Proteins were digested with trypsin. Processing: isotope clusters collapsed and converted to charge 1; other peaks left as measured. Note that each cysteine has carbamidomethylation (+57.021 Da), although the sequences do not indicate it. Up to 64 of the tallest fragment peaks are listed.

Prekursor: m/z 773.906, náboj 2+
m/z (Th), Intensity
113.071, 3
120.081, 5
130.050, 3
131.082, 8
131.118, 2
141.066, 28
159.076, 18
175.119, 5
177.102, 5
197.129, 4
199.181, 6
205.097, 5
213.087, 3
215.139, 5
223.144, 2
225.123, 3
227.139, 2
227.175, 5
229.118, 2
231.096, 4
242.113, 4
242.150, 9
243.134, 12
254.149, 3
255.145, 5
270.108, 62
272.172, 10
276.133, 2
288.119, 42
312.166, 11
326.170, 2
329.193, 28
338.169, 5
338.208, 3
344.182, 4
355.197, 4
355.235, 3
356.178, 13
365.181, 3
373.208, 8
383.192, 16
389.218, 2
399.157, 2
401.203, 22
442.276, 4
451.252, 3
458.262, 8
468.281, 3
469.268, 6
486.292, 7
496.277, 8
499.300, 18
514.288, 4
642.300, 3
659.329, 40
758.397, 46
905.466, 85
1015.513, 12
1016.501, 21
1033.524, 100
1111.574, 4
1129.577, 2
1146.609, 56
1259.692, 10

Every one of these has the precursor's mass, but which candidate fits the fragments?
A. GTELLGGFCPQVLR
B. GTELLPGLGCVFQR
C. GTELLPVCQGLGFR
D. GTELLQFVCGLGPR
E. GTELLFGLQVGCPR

GTELLQFVCGLGPR, labeled D. The b and y ion matches total 8 for A, 8 for B, 8 for C, 15 for D and 9 for E.

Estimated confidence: very high, 99%
Annotation: 175.119 y1; 272.172 y2; 329.193 y3; 442.276 y4; 499.300 y5; 659.329 y6; 758.397 y7; 905.466 y8; 1033.524 y9; 1146.609 y10; 1259.692 y11; 159.076 b2; 288.119 b3; 401.203 b4; 514.288 b5; 255.145 y2-NH3; 312.166 y3-NH3; 642.300 y6-NH3; 1016.501 y9-NH3; 1129.577 y10-NH3; 141.066 b2-H2O; 270.108 b3-H2O; 383.192 b4-H2O; 496.277 b5-H2O; 131.082 a2; 373.208 a4; 486.292 a5; 199.181 int(LL-CO); 213.087 int(TE-H2O); 215.139 int(EL-CO); 225.123 int(EL-H2O); 227.175 int(LL); 231.096 int(TE); 242.150 int(LQ); 243.134 int(EL); 276.133 int(QF); 326.170 int(TEL-H2O); 344.182 int(TEL); 355.235 int(LLQ); 389.218 int(LQF); 120.081 Imm-F